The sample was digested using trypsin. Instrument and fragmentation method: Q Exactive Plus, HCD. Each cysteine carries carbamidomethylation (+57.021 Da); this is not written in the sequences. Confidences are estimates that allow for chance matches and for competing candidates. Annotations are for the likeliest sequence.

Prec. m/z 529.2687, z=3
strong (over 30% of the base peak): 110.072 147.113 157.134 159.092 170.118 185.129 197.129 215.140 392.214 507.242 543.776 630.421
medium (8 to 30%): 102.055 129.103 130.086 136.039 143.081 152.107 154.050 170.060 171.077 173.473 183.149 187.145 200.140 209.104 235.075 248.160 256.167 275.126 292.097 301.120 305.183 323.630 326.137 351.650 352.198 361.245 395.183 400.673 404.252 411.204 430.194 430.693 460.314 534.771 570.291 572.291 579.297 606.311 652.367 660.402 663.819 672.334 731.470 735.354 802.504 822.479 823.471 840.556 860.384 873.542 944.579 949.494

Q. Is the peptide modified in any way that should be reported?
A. Yes, the following: hydroxyisobutyrylation on K6.

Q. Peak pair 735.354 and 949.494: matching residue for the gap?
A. The residue matching the gap of 214.140 is lysine (K) with hydroxyisobutyrylation, residue mass 214.132.

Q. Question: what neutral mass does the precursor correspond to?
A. 1584.784 Da, from (m/z − 1.00728) × 3.

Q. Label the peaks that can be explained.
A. 147.113 is y1, 248.160 is y2, 305.183 is y3, 392.214 is y4, 507.242 is y5, 606.311 is y6, 735.354 is y7, 949.494 is y8, 543.776 is y9²⁺, 579.297 is y10²⁺, 672.334 is y11²⁺, 129.103 is y1-H2O, 130.086 is y1-NH3, 534.771 is y9-H2O²⁺, 570.291 is y10-H2O²⁺, 663.819 is y11-NH3²⁺, 411.204 is b3-H2O, 102.055 is a1, 215.140 is a2, 209.104 is int. AH, 352.198 is int. HK[hydroxyisobutyryl], 395.183 is int. WAH, 110.072 is Imm-H, 159.092 is Imm-W

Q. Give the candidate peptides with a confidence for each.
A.
- ELWAHK[hydroxyisobutyryl]EVDSGTK (high)

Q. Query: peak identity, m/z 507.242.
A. m/z 507.242 is assigned as y5, that is, the last 5 residues (DSGTK), charge 1+.

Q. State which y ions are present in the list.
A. y1, y2, y3, y4, y5, y6, y7, y8, y9, y10 and y11.

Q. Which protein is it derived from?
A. LIM domain-containing protein 2 (Limd2, Q8BGB5), residues 114 to 126.

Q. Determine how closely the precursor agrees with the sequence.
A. The error is +3.7 ppm, given a calculated m/z of 529.2667.